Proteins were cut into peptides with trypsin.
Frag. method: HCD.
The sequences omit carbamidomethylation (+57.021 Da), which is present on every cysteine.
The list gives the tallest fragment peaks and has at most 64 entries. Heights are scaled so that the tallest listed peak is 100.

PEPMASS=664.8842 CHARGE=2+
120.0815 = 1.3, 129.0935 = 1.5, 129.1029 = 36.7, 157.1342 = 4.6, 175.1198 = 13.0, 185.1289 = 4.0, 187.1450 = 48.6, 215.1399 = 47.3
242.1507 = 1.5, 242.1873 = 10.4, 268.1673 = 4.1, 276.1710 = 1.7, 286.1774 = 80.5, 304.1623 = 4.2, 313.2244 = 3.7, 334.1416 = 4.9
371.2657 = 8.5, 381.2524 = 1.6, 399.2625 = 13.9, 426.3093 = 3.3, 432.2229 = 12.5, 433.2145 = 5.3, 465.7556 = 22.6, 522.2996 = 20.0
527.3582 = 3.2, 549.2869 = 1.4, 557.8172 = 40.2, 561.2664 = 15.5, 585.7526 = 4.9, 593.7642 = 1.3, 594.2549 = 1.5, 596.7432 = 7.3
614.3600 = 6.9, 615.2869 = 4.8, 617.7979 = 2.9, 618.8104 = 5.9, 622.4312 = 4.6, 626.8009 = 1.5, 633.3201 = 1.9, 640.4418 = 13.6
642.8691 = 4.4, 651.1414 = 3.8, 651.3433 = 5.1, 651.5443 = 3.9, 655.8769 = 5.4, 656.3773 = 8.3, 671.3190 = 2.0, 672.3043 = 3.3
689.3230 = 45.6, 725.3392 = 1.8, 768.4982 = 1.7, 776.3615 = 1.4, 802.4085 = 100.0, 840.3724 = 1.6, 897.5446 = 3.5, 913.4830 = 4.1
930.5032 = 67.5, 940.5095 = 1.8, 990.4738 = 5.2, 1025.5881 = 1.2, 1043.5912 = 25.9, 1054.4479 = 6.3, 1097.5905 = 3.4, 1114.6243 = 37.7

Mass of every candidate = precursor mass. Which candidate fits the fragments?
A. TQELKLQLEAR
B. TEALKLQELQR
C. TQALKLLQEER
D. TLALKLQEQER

Answer: D (TLALKLQEQER). For the b and y ions, the match counts are 2 for A, 3 for B, 6 for C and 20 for D.

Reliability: 0.99
Peak assignments:
157.13  LA-CO internal
175.12  y(1)
185.13  LA internal
187.15  a(2)
215.14  b(2)
242.15  LQ internal
242.19  LK internal
268.17  b(3)-H2O
286.18  b(3)
304.16  y(2)
313.22  ALK internal
371.27  a(4)
381.25  b(4)-H2O
399.26  b(4)
426.31  LALK internal
432.22  y(3)
465.76  y(7)^2
522.30  y(8)^2
527.36  b(5)
557.82  y(9)^2
561.27  y(4)
614.36  y(10)^2
622.43  b(6)-H2O
640.44  b(6)
655.88  p-H2O^2
656.38  p-H2O^2 isotope
671.32  y(5)-H2O
672.30  y(5)-NH3
689.32  y(5)
768.50  b(7)
802.41  y(6)
897.54  b(8)
913.48  y(7)-NH3
930.50  y(7)
1043.59  y(8)
1097.59  y(9)-NH3
1114.62  y(9)